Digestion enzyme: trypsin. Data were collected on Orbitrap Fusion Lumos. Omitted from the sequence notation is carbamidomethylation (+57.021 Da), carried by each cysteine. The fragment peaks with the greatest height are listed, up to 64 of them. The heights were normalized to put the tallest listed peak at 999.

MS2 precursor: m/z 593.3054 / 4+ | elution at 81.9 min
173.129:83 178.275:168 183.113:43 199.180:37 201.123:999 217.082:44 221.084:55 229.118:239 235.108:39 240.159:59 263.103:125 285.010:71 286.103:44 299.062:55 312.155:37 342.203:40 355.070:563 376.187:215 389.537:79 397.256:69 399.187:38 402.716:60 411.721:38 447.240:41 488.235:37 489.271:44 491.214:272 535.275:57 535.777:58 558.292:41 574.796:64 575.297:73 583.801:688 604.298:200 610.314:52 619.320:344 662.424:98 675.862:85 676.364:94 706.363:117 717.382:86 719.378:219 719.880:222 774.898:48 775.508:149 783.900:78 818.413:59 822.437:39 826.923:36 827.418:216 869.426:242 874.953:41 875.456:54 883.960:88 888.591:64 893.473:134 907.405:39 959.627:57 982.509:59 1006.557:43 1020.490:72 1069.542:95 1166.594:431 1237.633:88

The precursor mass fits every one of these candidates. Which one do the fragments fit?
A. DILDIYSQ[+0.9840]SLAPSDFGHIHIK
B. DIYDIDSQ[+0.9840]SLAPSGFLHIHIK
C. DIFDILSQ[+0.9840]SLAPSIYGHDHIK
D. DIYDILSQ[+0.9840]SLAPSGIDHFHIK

C = DIFDILSQ[+0.9840]SLAPSIYGHDHIK.

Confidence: 98%
Assigned peaks: 397.26 -> y(3)+ | 706.36 -> y(6)+ | 869.43 -> y(7)+ | 982.51 -> y(8)+ | 1069.54 -> y(9)+ | 535.28 -> y(9)++ | 1166.59 -> y(10)+ | 583.80 -> y(10)++ | 389.54 -> y(10)+++ | 1237.63 -> y(11)+ | 619.32 -> y(11)++ | 675.86 -> y(12)++ | 719.38 -> y(13)++ | 783.90 -> y(14)++ | 827.42 -> y(15)++ | 883.96 -> y(16)++ | 229.12 -> b(2)+ | 376.19 -> b(3)+ | 491.21 -> b(4)+ | 604.30 -> b(5)+ | 717.38 -> b(6)+ | 1020.49 -> b(9)+ | 574.80 -> y(10)-H2O++ | 610.31 -> y(11)-H2O++ | 774.90 -> y(14)-H2O++ | 818.41 -> y(15)-H2O++ | 874.95 -> y(16)-H2O++ | 201.12 -> a(2)+ | 217.08 -> int SQ[+0.9840] | 235.11 -> int FD-CO | 263.10 -> int FD | 342.20 -> int DIL | 489.27 -> int IFDI | 535.78 -> y(9)++ iso1 | 575.30 -> y(10)-H2O++ iso1 | 676.36 -> y(12)++ iso1 | 719.88 -> y(13)++ iso1 | 875.46 -> y(16)-H2O++ iso1